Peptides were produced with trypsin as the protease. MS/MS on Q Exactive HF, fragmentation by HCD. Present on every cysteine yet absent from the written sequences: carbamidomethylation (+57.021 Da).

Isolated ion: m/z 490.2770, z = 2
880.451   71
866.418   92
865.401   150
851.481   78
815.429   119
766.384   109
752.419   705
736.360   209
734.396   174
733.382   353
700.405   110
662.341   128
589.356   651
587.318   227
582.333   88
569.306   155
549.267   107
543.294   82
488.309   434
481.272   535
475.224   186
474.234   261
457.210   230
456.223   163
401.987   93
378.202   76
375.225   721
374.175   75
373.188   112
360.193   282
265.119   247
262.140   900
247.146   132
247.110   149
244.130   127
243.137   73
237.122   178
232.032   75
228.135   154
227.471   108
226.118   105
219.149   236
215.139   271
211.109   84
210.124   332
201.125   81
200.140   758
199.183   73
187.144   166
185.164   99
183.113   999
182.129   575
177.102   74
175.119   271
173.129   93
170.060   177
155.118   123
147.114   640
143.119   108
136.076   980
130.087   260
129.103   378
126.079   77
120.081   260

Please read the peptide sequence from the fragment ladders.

Given a precursor m/z of 490.2770 and a charge of 2+, the neutral mass equals 978.539 Da.

y series, reading in from the C-terminus, initial value water plus a proton (19.018):
y1 147.114: +128.096 = K
y2 262.140: +115.026 = D
y3 375.225: +113.085 = L/I
y4 488.309: +113.084 = L/I
y5 589.356: +101.047 = T
y6 752.419: +163.063 = Y
y7 851.481: +99.062 = V
Interval from the last y ion to the full peptide (MH+): 128.07 = Q

Peptide match QVYTILDK; calc. mass 978.539 Da. The mass differences alone cannot distinguish L from I.

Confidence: 0.99
Peaks accounted for:
* 136.076 = imm. Y
* 262.140 = y2
* 200.140 = a2
* 375.225 = y3
* 752.419 = y6
* 589.356 = y5
* 147.114 = y1
* 481.272 = prec-H2O++
* 488.309 = y4
* 129.103 = y1-H2O
* 210.124 = b2-H2O
* 360.193 = int(YTI-H2O)
* 215.139 = int(TI)
* 474.234 = b4-H2O
* 130.087 = y1-NH3
* 265.119 = int(YT)
* 587.318 = b5-H2O
* 475.224 = b4-NH3
* 237.122 = int(YT-CO)
* 187.144 = int(TI-CO)
* 228.135 = b2
* 247.110 = int(YT-H2O)
* 244.130 = y2-H2O
* 815.429 = b7-H2O
* 373.188 = b3-H2O
* 700.405 = b6-H2O
* 211.109 = b2-NH3
* 851.481 = y7
* 378.202 = int(YTI)
* 374.175 = b3-NH3